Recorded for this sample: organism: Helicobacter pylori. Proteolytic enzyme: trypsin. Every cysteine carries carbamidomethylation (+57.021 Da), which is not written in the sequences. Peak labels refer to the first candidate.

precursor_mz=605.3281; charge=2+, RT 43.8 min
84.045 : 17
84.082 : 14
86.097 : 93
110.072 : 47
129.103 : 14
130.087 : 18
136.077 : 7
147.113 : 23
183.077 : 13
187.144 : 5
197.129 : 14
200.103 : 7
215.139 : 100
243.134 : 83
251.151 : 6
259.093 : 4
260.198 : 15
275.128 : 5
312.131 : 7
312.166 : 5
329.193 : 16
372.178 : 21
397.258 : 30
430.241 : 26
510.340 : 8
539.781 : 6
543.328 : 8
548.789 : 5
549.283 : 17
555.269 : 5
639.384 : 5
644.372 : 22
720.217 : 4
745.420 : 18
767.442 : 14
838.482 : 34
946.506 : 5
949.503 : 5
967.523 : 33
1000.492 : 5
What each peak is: 215.139 = a2, 86.097 = imm(L/I), 243.134 = b2, 110.072 = imm(H), 838.482 = y7, 967.523 = y8, 397.258 = y3, 147.113 = y1, 372.178 = b3, 130.087 = y1-NH3, 84.045 = imm(E-H2O), 260.198 = y2, 129.103 = y1-H2O, 84.082 = imm(K-NH3), 767.442 = y6, 510.340 = y4, 200.103 = internal AQ, 251.151 = internal LH, 539.781 = y9-H2O²⁺, 639.384 = y5, 548.789 = y9²⁺, 949.503 = y8-H2O, 259.093 = internal EE
Match: IEEAQELHLK
Confidence: near certain
Alternatives: n/a
Formula: C53H88N14O18; Calculated monoisotopic mass: 1208.6401 Da; Bond coverage: 9 of 9; Residues whose order the peaks leave open: none
Looks chimeric with: IGGGTGPADGTNATTITPGR/3 at m/z 605.30, with 329.193 = y3, 430.241 = y4, 543.328 = y5, 644.372 = y6, 745.420 = y7